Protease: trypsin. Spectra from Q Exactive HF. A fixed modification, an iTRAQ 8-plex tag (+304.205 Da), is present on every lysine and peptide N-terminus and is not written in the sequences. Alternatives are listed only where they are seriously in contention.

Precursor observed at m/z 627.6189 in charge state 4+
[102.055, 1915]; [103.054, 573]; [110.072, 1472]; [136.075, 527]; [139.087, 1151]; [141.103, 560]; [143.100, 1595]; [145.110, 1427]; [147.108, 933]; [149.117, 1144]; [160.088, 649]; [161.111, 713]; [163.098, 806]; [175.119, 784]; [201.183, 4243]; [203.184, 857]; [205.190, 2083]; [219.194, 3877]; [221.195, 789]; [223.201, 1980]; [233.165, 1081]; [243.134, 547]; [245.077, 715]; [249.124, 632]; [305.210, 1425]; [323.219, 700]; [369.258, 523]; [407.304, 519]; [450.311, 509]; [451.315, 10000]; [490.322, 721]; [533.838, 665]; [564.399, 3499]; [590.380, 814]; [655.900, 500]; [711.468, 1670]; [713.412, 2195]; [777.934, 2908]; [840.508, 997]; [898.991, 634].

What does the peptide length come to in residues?
Its length is 13 residues.

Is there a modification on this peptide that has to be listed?
No, none to report.

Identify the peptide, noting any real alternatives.
1. KIESLMDEIEFLK: 99%

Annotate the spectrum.
mz,ion
102.055,imm. E
243.134,internal IE
245.077,internal DE
305.210,tag ion
369.258,b1++
451.315,y1
490.322,b3++
533.838,b4++
564.399,y2
590.380,b5++
655.900,b6++
711.468,y3
713.412,b7++
777.934,b8++
840.508,y4
898.991,b10++

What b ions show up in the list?
b1, b3, b4, b5, b6, b7, b8 and b10.

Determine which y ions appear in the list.
y1, y2, y3 and y4.